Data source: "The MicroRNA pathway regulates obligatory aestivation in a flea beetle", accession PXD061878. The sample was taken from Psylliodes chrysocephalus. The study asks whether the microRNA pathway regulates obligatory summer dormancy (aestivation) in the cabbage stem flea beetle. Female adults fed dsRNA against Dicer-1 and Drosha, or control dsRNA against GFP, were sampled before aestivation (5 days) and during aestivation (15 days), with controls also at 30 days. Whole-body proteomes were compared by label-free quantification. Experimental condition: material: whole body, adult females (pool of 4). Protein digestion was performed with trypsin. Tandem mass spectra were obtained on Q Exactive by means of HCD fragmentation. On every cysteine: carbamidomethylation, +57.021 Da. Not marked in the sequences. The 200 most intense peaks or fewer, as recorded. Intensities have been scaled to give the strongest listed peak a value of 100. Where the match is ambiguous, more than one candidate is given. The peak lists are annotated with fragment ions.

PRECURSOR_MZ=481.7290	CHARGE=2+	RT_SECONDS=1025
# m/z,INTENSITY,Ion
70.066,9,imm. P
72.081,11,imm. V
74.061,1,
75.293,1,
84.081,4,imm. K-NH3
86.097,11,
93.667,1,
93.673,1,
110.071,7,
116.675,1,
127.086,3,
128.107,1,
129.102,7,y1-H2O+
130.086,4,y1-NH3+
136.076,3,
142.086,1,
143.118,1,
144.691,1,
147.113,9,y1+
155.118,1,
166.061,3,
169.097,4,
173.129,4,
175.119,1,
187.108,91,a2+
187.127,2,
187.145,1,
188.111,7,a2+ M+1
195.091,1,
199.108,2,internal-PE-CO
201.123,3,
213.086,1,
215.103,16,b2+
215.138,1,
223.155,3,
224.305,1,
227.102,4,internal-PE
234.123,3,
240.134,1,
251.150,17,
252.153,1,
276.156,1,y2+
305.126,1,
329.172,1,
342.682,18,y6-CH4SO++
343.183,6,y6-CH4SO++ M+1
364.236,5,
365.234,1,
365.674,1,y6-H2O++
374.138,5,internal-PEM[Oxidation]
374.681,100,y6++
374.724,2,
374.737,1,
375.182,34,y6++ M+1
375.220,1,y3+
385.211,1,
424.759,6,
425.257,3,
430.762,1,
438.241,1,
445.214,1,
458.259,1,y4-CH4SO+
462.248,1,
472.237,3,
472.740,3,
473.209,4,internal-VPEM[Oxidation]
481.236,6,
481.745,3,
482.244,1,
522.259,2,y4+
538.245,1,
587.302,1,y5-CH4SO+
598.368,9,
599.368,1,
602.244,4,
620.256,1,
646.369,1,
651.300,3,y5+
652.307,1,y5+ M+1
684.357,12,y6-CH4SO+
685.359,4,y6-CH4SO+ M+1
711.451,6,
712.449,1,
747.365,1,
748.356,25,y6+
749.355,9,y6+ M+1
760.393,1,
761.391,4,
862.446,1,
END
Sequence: DVPEM[Oxidation]VEK
Confidence: 99%
Mods: oxidation on M5; Calculated monoisotopic mass: 961.4426 Da; Intensity explained: 72%; Taxon: Psylliodes chrysocephalus; Neutral mass: 961.443 Da; Residues whose order the peaks leave open: D1-V2